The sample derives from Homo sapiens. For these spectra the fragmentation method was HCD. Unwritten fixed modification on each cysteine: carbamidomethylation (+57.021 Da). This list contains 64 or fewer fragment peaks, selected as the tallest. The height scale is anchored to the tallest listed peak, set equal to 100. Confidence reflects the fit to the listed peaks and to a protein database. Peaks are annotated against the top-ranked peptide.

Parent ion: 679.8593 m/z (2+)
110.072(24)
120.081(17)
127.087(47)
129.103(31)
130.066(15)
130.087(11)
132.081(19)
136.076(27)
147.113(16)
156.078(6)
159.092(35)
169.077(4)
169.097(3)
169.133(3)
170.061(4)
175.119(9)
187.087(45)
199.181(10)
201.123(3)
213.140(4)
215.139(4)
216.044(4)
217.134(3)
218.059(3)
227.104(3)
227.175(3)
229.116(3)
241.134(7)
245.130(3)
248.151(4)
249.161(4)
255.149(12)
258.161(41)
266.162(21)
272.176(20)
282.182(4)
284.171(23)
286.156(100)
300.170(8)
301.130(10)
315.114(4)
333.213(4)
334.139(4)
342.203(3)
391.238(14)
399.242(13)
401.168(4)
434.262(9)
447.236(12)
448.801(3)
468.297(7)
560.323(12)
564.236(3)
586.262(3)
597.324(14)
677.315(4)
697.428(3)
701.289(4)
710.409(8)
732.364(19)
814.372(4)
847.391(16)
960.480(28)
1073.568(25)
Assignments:
147.113 y1
284.171 y2
447.236 y3
560.323 y4
732.364 y6
847.391 y7
960.480 y8
1073.568 y9
286.156 b2
399.242 b3
129.103 y1-H2O
130.087 y1-NH3
266.162 y2-H2O
258.161 a2
199.181 int IL-CO
201.123 int LD-CO
227.175 int IL
229.116 int LD
272.176 int WI-CO
300.170 int WI
301.130 int YH
342.203 int ILD
401.168 int LDGD
110.072 imm(H)
136.076 imm(Y)
159.092 imm(W)
Proposed peptides: {"VWILDGDLYHK": "98%"}
Elemental formula: C65H95N15O17
Explained intensity: 62%
Bond coverage: 8 of 10
Precursor neutral mass: 1357.704 Da
Order not shown by the fragments: V1-W2, G6-D7